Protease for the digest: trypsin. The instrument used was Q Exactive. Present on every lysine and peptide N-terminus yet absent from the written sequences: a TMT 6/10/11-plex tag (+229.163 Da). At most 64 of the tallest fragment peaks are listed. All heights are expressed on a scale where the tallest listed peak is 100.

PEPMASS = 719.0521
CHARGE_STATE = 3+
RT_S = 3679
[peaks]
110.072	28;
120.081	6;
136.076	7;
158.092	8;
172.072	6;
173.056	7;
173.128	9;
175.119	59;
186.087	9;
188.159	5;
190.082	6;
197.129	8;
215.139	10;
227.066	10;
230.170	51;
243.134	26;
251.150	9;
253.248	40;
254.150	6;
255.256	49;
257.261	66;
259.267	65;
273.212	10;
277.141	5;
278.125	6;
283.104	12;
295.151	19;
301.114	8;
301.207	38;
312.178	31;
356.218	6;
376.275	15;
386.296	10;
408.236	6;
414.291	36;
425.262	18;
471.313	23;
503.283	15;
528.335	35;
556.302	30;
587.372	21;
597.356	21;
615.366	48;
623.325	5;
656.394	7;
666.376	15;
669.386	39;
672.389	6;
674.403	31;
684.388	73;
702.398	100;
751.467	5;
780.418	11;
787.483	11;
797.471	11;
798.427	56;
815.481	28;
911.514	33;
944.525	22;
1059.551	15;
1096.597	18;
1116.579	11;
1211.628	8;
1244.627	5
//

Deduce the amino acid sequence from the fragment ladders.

A neutral mass of 2154.134 Da follows from the precursor at m/z 719.0521 with charge 3+.

y-ion series, C-terminus onward, starting at 19.018 (water plus a proton):
y1 175.119: +156.101 = R
y2 312.178: +137.059 = H
y3 425.262: +113.084 = L/I
y4 556.302: +131.040 = M
y5 669.386: +113.084 = L/I
y6 798.427: +129.041 = E
y7 911.514: +113.087 = L/I
y9 1096.597: +185.083 = a gap that could be A + N, or G + Q
y10 1211.628: +115.031 = D
MH+ exceeds the last y ion by 943.51, corresponding to residues not identified by this step

Start at 1.007 (a proton) and follow the b series from the N-terminus:
b1 301.207: +300.200 = A with the terminal +229.16
b2 414.291: +113.084 = L/I
b3 471.313: +57.022 = G
b4 528.335: +57.022 = G
b5 615.366: +87.031 = S
b6 702.398: +87.032 = S
b7 815.481: +113.083 = L/I
b8 944.525: +129.044 = E
b9 1059.551: +115.026 = D
b10 1116.579: +57.028 = G
b11 1244.627: +128.048 = Q

Sequence matched: AIGGSSLEDGQIELMLHR (theoretical mass 2154.131 Da). Note that the steps do not separate L from I.

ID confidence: very strong
Ions assigned:
110.07  immonium H
158.09  y1-NH3
173.06  DG internal
175.12  y1
186.09  GQ internal
215.14  LE-CO internal
230.17  cleaved tag
243.13  LE internal
251.15  LH internal
273.21  a1
295.15  y2-NH3
301.11  DGQ internal
301.21  b1
312.18  y2
356.22  IEL internal
386.30  a2
408.24  y3-NH3
414.29  b2
425.26  y3
471.31  b3
528.34  b4
556.30  y4
587.37  a5
597.36  b5-H2O
615.37  b5
669.39  y5
674.40  a6
684.39  b6-H2O
702.40  b6
780.42  y6-H2O
787.48  a7
797.47  b7-H2O
798.43  y6
815.48  b7
911.51  y7
944.53  b8
1059.55  b9
1096.60  y9
1116.58  b10
1211.63  y10
1244.63  b11